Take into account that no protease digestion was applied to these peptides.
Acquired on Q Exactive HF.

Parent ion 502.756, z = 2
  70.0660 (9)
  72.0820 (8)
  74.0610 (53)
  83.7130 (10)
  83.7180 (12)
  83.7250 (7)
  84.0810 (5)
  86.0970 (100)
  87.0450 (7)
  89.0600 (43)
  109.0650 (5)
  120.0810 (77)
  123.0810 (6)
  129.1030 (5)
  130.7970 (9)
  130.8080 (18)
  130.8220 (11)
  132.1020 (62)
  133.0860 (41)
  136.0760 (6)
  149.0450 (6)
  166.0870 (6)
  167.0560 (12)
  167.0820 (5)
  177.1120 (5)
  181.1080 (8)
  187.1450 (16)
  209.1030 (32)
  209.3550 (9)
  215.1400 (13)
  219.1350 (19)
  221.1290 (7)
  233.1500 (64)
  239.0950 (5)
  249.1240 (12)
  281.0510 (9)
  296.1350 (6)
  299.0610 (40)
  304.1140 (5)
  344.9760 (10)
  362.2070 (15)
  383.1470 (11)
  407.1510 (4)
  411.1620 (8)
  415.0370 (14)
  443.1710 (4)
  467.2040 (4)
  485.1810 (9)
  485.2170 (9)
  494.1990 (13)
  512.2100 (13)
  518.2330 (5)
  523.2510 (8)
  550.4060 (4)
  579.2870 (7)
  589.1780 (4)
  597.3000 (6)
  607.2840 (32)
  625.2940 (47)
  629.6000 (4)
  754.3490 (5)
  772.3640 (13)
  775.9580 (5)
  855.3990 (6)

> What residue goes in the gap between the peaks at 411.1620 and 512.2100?
Here the gap is 101.0480, a match for threonine (T) with its residue mass of 101.0477.

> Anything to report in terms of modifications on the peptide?
None to report.

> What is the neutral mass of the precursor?
Applying (m/z − 1.00728) × 2 yields 1003.497 Da.

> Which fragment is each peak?
132.1020 y1
233.1500 y2
209.1030 b2
296.1350 b3
411.1620 b4
512.2100 b5
625.2940 b6
772.3640 b7
215.1400 y2-18
362.2070 y3-18
494.1990 b5-18
607.2840 b6-18
754.3490 b7-18
855.3990 b8-18
181.1080 a2
597.3000 a6
221.1290 FT-28 internal
249.1240 FT internal
304.1140 SDT internal
74.0610 Imm-T
86.0970 Imm-L/I
120.0810 Imm-F

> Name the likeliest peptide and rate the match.
AHSDTLFTI (high, 99%)

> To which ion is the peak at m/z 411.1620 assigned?
The ion b4 gives the peak at m/z 411.1620; it corresponds to the first 4 residues (AHSD), charge 1+.

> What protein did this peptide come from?
Telomere-associated protein RIF1 (RIF1, Q5UIP0), residues 822 to 830.